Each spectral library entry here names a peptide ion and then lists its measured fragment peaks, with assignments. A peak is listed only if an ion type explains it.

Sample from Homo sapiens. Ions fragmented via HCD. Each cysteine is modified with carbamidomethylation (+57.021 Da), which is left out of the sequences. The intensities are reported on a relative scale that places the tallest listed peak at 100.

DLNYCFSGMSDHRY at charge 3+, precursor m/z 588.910
133.043 7 imm(C(cam))
136.076 39 imm(Y)
201.123 100 a(2)
229.118 20 b(2)
250.119 14 internal-NY-28
278.114 10 internal-NY
324.101 4 internal-YC
343.161 10 b(3)
395.138 3 internal-CFS
438.143 6 internal-NYC
475.242 44 y(3)
550.239 7 y(9)(2+)
621.741 3 y(10)-17(2+)
630.249 21 y(10)(2+)
677.296 14 y(5)
711.783 4 y(11)(2+)
760.293 4 y(12)-17(2+)
768.798 4 y(12)(2+)
769.304 7 y(12)(2+) M+1
865.362 22 y(7)
952.395 26 y(8)
1099.458 14 y(9)
Conf.: 99%